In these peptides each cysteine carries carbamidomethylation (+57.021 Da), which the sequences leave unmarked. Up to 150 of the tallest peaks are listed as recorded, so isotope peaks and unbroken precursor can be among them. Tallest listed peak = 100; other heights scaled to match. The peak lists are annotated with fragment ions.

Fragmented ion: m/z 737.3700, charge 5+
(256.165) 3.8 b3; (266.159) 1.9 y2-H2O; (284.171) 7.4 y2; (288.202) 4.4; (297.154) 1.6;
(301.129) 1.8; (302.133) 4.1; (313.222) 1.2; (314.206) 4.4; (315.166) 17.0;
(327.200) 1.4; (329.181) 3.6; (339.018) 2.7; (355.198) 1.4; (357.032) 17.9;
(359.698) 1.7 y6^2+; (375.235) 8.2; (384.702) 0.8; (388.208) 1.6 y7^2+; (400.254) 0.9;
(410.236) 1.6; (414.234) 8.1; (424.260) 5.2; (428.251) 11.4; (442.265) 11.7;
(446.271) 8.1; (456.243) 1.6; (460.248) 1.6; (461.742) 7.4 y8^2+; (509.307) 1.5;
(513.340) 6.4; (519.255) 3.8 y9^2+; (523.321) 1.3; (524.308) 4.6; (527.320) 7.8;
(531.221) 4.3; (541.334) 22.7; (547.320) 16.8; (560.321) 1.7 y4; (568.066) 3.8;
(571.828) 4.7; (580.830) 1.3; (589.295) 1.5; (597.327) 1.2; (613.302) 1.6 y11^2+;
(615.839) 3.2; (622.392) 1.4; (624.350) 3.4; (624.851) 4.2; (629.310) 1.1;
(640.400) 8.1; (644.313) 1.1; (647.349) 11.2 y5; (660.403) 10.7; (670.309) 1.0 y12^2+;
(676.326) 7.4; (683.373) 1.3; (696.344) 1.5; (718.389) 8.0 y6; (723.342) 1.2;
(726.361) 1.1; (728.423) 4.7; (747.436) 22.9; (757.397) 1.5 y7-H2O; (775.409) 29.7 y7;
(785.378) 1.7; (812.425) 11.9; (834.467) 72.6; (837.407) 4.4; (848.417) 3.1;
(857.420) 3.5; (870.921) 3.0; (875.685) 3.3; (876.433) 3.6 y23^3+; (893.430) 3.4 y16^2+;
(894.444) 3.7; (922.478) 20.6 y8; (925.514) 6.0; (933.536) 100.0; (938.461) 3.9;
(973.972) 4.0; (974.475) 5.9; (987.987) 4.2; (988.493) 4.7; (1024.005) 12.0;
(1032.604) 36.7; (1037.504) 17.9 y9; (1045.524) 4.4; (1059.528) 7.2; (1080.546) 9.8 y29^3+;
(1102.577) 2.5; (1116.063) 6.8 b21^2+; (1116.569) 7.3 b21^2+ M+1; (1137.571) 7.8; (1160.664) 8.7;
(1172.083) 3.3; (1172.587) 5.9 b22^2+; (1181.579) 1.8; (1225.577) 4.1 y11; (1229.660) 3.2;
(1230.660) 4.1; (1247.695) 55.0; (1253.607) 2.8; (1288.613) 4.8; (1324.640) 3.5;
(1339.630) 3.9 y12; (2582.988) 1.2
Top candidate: LAATSLAFGHSTPQ[Deamidated]YTLHSFVINSTDFGASLYHK
Confidence: about even
Alternatives: LAATSLAFGHSTPQYTLHSFVINSTDFGASLYHK via the M+1 peak [less likely]
A deamidated peptide is hard to tell from a heavier isotope of the unmodified one.
Measured neutral mass: 3681.814 Da

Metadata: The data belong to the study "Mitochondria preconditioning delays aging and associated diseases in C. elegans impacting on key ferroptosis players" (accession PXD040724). The sample was taken from Caenorhabditis elegans. Conditions of this sample: material: whole worms; extract: tryptic digest of worm lysate. Proteolysis was carried out with trypsin. Mass spectrometer: Q Exactive.